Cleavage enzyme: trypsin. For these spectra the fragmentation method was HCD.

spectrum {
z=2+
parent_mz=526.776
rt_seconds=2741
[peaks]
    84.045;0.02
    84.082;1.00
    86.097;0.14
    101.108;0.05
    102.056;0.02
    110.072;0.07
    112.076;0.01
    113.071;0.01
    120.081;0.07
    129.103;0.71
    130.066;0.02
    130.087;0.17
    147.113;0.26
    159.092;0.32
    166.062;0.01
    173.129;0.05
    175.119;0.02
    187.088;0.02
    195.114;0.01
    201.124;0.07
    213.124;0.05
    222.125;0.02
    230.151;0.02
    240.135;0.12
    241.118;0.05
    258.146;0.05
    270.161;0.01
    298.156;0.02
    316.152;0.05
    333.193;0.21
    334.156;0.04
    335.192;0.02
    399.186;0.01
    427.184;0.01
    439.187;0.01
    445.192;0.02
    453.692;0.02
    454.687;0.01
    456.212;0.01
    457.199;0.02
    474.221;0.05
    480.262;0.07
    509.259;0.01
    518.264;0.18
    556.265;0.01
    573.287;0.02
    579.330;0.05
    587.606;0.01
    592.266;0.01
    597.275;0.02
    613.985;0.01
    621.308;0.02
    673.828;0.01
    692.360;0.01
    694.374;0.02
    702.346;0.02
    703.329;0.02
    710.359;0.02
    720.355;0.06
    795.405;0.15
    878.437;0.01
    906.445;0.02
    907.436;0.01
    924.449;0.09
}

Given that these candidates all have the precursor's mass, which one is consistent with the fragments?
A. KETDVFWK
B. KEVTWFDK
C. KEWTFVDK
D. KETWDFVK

KETDVFWK, choice A.

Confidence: confident
Annotated peaks: 84.045 [imm. E-H2O], 84.082 [imm. K-NH3], 101.108 [a1], 102.056 [imm. E], 120.081 [imm. F], 129.103 [y1-H2O], 130.087 [y1-NH3], 147.113 [y1], 159.092 [imm. W], 230.151 [a2], 240.135 [b2-H2O], 241.118 [b2-NH3], 258.146 [b2], 316.152 [internal TDV], 333.193 [y2], 334.156 [internal FW], 445.192 [internal ETDV], 456.212 [b4-H2O], 457.199 [b4-NH3], 474.221 [b4], 480.262 [y3], 518.264 [precursor-NH3^2], 556.265 [b5-NH3], 573.287 [b5], 579.330 [y4], 692.360 [a6], 702.346 [b6-H2O], 703.329 [b6-NH3], 720.355 [b6], 795.405 [y6], 906.445 [b7], 924.449 [y7]